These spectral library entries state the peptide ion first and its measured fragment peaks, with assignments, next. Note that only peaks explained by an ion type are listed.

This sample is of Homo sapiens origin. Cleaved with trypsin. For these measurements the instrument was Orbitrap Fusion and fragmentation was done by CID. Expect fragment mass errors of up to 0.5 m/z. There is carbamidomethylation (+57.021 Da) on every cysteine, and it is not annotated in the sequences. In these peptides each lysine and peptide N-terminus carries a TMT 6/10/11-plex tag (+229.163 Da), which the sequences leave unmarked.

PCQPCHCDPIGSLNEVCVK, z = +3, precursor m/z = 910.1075
-----
(376.24,137) "y1"
(475.35,56) "y2"
(505.20,70) "b6 2+"
(585.12,108) "b7 2+"
(615.27,143) "b3"
(635.36,398) "y3"
(636.35,43) "y3 isotope"
(642.78,999) "b8 2+"
(691.15,99) "b9 2+"
(722.95,242) "y11 2+"
(747.84,365) "b10 2+"
(776.43,147) "b11 2+"
(810.86,234) "b12-H2O 2+"
(819.88,98) "b12 2+"
(863.52,119) "y5"
(867.50,365) "b13-H2O 2+"
(872.36,125) "b5"
(873.42,45) "b5 isotope"
(933.45,225) "b14 2+"
(977.46,352) "y6"
(978.39,50) "y6 isotope"
(997.83,334) "b15 2+"
(1009.37,100) "b6"
(1047.54,480) "b16 2+"
(1057.53,83) "y16 2+"
(1090.60,156) "y7"
(1091.77,58) "y7 isotope"
(1127.59,120) "b17 2+"
(1176.87,143) "b18 2+"
(1177.56,174) "y8"
(1234.64,451) "y9"
(1235.66,96) "y9 isotope"
(1284.49,359) "b8"
(1285.65,129) "b8 isotope"
(1444.78,414) "y11"
(1445.78,138) "y11 isotope"
(1494.57,43) "b10"
(1559.76,80) "y12"
-----
Match confidence: 99%